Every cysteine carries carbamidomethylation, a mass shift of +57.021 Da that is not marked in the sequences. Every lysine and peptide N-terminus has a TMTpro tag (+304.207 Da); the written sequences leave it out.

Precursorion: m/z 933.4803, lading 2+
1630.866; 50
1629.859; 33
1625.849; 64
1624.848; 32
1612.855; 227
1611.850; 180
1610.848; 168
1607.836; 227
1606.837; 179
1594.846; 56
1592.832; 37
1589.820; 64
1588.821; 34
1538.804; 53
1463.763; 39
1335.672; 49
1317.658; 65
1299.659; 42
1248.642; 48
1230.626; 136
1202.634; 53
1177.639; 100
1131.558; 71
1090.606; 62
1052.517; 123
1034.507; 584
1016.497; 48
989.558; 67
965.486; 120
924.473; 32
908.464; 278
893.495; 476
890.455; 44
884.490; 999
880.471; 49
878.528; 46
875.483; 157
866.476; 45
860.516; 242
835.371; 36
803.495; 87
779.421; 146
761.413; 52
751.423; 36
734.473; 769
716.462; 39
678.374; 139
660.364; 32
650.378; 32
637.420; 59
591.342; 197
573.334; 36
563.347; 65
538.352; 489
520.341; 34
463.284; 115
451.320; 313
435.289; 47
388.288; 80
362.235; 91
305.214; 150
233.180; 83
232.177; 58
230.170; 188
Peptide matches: {"GTQSTEGS[+79.9663]PVSK": 0.99}
Modifications: phosphorylation on S8
Formula: C63[13C]14H131N16[15N]4O30P
Calculated monoisotopic mass: 1864.9429 Da
Precursor mass error: +1.7 ppm
Backbone bonds with an ion: 11 of 11
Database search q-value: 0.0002
Species: Homo sapiens
Interpreted peaks:
451.320 y1
538.352 y2
637.420 y3
734.473 y4
362.235 b1
463.284 b2
591.342 b3
678.374 b4
779.421 b5
908.464 b6
965.486 b7
520.341 y2-H2O
716.462 y4-H2O
803.495 y5-H3PO4
860.516 y6-H3PO4
989.558 y7-H3PO4
1090.606 y8-H3PO4
1177.639 y9-H3PO4
573.334 b3-H2O
660.364 b4-H2O
761.413 b5-H2O
890.455 b6-H2O
1034.507 b8-H3PO4
1131.558 b9-H3PO4
1230.626 b10-H3PO4
1317.658 b11-H3PO4
435.289 a2
563.347 a3
650.378 a4
751.423 a5
880.471 a6
884.490 parent-H3PO4++
924.473 parent-H2O++
305.214 cleaved tag

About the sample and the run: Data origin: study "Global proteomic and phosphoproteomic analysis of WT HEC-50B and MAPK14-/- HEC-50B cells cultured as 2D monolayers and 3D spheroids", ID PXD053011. Source species: Homo sapiens. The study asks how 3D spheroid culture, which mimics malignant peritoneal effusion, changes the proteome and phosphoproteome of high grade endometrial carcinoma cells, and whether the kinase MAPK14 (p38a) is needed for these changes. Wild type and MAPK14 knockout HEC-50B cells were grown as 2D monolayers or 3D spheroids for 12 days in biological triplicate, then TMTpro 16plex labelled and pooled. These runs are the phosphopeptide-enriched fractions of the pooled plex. Sample conditions: strain: HEC-50B; material: cells; time: 12 days culture; extract: phosphopeptides (Fe-NTA enrichment); mixed conditions: wild type and MAPK14 knockout, 2D monolayer and 3D spheroid; fraction: 1. Digest: trypsin. Run on Orbitrap Exploris 480, fragmented with HCD.